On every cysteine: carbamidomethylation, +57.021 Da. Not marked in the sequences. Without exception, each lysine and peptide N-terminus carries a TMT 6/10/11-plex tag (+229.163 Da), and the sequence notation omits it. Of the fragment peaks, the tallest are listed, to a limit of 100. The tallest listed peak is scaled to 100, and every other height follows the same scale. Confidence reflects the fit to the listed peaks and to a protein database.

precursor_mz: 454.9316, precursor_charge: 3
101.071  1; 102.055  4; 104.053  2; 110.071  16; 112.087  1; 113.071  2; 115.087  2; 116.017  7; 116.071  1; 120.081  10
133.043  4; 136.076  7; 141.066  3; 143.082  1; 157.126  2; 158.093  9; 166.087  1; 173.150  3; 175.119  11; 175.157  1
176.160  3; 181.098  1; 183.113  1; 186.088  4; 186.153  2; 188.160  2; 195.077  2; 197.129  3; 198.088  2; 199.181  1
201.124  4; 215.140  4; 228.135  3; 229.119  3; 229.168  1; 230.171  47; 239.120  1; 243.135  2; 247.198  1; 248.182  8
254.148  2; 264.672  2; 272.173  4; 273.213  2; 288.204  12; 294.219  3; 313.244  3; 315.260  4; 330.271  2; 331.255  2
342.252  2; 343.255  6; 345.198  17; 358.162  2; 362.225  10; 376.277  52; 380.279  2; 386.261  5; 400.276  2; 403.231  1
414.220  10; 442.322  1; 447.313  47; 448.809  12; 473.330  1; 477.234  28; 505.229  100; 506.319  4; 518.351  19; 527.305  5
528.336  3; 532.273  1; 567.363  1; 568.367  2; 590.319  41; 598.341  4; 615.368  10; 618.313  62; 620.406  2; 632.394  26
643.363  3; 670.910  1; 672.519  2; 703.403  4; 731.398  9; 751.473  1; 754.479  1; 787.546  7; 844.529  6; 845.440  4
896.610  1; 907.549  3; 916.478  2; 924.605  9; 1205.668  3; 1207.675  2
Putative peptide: DCLINAAK
Assignment confidence: 0.99
Mods: only the fixed ones
Bond coverage: 7 of 7
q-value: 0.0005
Source protein: T-complex protein 1 subunit alpha (TCP1, P17987)
Residues: 146-153
Interpreted peaks: 115.087 [internal AA-CO], 133.043 [immonium C(cam)], 143.082 [internal AA], 158.093 [internal NA-CO], 186.088 [internal NA], 228.135 [internal IN], 230.171 [intact tag], 345.198 [b1+], 376.277 [y1+], 447.313 [y2+], 477.234 [a2+], 505.229 [b2+], 518.351 [y3+], 590.319 [a3+], 615.368 [y4-NH3+], 618.313 [b3+], 632.394 [y4+], 703.403 [a4+], 731.398 [b4+], 845.440 [b5+], 916.478 [b6+]

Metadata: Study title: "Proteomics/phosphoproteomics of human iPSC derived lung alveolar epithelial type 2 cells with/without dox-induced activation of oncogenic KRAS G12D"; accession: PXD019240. Source organism: Homo sapiens. Recorded for this sample: strain: iPSC line with NKX2-1 GFP and SFTPC tdTomato reporters; material: iPSC-derived alveolar epithelial type 2 cells; genotype: doxycycline-inducible KRAS G12D in AAVS1; extract: whole proteome; tmt mix: doxycycline vs vehicle. Protease for the digest: trypsin. The measurements were made on Q Exactive HF-X. The peak lists were processed by MaxQuant, which moves fragments of known charge to their 1+ m/z.